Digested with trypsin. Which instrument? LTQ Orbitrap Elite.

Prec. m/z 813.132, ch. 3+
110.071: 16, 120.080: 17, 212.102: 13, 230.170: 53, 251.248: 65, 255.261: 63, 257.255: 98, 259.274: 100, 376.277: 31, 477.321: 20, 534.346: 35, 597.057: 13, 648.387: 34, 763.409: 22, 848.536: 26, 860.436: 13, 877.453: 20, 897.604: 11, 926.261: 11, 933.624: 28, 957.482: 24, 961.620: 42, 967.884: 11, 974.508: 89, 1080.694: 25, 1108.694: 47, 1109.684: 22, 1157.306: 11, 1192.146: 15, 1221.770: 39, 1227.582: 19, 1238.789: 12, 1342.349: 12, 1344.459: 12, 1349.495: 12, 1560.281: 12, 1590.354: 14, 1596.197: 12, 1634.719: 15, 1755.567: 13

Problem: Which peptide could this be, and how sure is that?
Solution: (+229.16)-K(+229.16)FNLFLQNPNDNGTK(+229.16) (confidence 99%)

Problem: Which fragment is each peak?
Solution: 974.508 y7, 230.170 tag ion, 1108.694 b5, 961.620 b4, 1221.770 b6, 534.346 y3, 648.387 y4, 376.277 y1, 933.624 a4, 848.536 b3, 1080.694 a5, 957.482 y7-NH3, 763.409 y5, 477.321 y2, 877.453 y6, 120.080 Imm-F, 860.436 y6-NH3, 212.102 int NP

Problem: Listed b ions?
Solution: b3, b4, b5 and b6.

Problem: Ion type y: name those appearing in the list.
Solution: y1, y2, y3, y4, y5, y6 and y7.

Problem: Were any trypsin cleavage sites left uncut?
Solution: Missed cleavage count: 1; located after K1.

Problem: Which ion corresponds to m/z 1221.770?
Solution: It is b6 at m/z 1221.770: the first 6 residues (KFNLFL), charge 1+.